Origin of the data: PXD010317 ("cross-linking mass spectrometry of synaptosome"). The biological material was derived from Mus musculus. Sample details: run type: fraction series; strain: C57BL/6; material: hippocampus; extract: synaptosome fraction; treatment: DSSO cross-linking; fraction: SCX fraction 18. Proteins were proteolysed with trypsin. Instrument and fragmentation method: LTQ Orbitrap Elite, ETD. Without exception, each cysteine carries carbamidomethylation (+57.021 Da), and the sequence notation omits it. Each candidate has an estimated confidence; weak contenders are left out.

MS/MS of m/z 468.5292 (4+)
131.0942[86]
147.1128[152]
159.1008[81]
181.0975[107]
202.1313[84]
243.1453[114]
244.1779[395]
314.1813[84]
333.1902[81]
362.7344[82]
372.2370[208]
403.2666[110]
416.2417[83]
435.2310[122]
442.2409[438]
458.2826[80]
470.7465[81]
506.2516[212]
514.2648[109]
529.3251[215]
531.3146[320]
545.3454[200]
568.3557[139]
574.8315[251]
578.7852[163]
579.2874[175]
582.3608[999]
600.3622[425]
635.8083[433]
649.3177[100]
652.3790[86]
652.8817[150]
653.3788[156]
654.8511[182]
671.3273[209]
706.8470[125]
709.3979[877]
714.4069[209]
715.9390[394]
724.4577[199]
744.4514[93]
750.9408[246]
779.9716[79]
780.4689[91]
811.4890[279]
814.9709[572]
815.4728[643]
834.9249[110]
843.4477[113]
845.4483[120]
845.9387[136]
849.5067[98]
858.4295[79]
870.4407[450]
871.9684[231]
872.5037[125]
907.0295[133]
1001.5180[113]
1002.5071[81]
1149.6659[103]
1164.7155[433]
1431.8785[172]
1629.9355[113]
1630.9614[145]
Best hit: QPAAGLPGRPVSRVPQLK (prob. 0.99)
Molecular formula: C83H143N27O22; Monoisotopic mass: 1870.0901 Da; Error: -1.3 ppm; Share of listed intensity explained: 57%; Bond coverage: 12 of 17; Precursor neutral mass: 1870.088 Da; Order not shown by the fragments: Q1-P2, L6-P7, R9-V11, V14-P15
Explained peaks: 582.3608 = z10(2+), 709.3979 = c8, 815.4728 = c16(2+) 13C, 814.9709 = c16(2+), 442.2409 = c5, 1164.7155 = z10+H, 244.1779 = z2, 715.9390 = z13(2+), 531.3146 = c11(2+), 811.4890 = z7, 574.8315 = c12(2+), 750.9408 = c15(2+), 372.2370 = z3, 724.4577 = z6, 1431.8785 = z13+H, 653.3788 = c13(2+) 13C, 147.1128 = y1, 652.8817 = c13(2+), 568.3557 = z5, 243.1453 = c2, 744.4514 = z14(2+), 780.4689 = z15(2+) 13C, 131.0942 = z1, 652.3790 = c7, 314.1813 = c3, 362.7344 = z6(2+), 779.9716 = z15(2+)